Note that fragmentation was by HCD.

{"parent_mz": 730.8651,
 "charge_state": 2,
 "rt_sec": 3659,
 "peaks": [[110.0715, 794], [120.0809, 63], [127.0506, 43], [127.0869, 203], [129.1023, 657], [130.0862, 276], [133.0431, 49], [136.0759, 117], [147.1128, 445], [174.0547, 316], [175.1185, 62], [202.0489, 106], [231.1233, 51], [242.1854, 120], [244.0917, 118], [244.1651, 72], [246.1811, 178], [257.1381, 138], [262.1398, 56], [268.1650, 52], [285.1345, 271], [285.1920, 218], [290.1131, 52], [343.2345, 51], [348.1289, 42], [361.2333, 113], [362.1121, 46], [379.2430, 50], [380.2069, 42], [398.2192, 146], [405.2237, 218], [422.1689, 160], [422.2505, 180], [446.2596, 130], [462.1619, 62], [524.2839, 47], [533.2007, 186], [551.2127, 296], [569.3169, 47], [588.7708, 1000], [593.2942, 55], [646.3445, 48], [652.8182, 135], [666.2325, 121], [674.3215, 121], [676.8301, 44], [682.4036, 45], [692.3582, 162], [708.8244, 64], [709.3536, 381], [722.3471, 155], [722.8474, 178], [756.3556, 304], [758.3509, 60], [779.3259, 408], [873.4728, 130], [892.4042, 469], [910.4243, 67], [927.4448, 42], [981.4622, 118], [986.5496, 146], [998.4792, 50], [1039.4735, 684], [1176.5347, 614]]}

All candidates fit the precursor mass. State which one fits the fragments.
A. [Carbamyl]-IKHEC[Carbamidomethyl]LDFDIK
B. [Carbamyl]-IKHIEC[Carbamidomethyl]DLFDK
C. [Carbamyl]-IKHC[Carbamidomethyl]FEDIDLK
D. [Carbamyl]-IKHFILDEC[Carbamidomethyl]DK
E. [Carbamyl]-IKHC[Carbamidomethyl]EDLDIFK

D fits best. Matched b and y ions stand at 8 for A, 8 for B, 7 for C, 15 for D and 7 for E.

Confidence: firm
Fragment assignments:
110.0715,imm(H)
120.0809,imm(F)
129.1023,a1
130.0862,y1-NH3
133.0431,imm(C(cam))
147.1128,y1
257.1381,int(HF-CO)
262.1398,y2
268.1650,b2-NH3
285.1345,int(HF)
285.1920,b2
398.2192,int(HFI)
405.2237,b3-NH3
422.1689,y3
422.2505,b3
533.2007,y4-H2O
551.2127,y4
569.3169,b4
588.7708,y9²⁺
652.8182,y10²⁺
666.2325,y5
682.4036,b5
722.3471,precursor-NH3²⁺
722.8474,precursor-NH3²⁺ isotope
779.3259,y6
892.4042,y7
1039.4735,y8
1176.5347,y9